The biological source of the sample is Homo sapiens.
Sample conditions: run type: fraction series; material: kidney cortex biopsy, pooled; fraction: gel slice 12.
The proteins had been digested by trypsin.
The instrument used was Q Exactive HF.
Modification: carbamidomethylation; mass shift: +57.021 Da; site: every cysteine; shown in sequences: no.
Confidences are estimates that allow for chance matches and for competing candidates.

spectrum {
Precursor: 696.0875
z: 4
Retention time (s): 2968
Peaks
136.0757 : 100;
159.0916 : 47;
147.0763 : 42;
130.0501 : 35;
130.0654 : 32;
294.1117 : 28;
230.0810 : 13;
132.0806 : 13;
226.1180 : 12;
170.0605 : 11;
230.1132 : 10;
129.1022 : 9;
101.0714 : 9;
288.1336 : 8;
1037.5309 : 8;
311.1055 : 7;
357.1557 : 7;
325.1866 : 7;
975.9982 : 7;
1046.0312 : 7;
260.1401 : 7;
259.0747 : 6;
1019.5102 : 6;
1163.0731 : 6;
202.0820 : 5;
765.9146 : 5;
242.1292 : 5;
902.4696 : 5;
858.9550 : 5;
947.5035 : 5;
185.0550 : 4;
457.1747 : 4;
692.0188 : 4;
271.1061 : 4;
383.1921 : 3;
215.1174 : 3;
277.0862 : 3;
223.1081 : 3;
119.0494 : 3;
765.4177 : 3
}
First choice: WTSPQVIKETHKPLGDWSYAYM(ox)Q, 60%
Labelled peaks: 101.0714 is Q immonium | 130.0501 is y1-NH3 | 136.0757 is Y immonium | 147.0763 is y1 | 159.0916 is W immonium | 226.1180 is PQ internal | 230.1132 is y2-CH4SO | 260.1401 is a2 | 277.0862 is y2-NH3 | 288.1336 is b2 | 294.1117 is y2 | 311.1055 is YM(ox) internal | 325.1866 is PQV internal | 357.1557 is b3-H2O | 383.1921 is PLGD internal | 457.1747 is y3 | 1037.5309 is b18-NH3 2+ | 1046.0312 is b18 2+